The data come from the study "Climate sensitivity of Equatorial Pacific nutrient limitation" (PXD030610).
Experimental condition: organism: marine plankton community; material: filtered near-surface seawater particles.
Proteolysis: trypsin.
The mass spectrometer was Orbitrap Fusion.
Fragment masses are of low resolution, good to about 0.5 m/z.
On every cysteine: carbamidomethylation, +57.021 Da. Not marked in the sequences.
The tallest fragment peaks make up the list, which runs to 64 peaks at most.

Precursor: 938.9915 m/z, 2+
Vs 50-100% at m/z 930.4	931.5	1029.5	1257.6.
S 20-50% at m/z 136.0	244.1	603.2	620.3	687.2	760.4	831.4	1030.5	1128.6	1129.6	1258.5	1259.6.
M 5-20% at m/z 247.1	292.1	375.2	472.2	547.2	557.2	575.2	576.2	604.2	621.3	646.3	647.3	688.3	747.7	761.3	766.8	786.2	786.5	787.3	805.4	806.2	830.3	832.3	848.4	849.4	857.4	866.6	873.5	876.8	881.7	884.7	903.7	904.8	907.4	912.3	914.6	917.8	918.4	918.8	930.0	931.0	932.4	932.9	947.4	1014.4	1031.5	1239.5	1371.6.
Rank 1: GAYTNIEVVGINVTSDPK (99%)
Error: +5.7 ppm
Cleavages seen: 10 of 17
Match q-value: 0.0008
Order taken from the database: G1-Y3, T4-I6, T14-D16, P17-K18
Fragment ions: y2 +PK at 244.1 | y5 +TSD at 547.2 | y6 +V at 646.3 | y7 +N at 760.4 | y8 +I at 873.5 | y9 +G at 930.4 | y10 +V at 1029.5 | y11 +V at 1128.6 | y12 +E at 1257.6 | b3 +GAY at 292.1 | b6 +TNI at 620.3 | b8 +EV at 848.4 | b9 +V at 947.4 | b4-H2O at 375.2 | b6-NH3 at 603.2 | b8-H2O at 830.3 | b8-NH3 at 831.4 | prec-H2O++ at 930.0 | immonium Y at 136.0 | b6-NH3 13C at 604.2 | b6 13C at 621.3 | y7 13C at 761.3 | b8-NH3 13C at 832.3 | b8 13C at 849.4 | y10 13C at 1030.5 | y11 13C at 1129.6 | y12 13C at 1258.5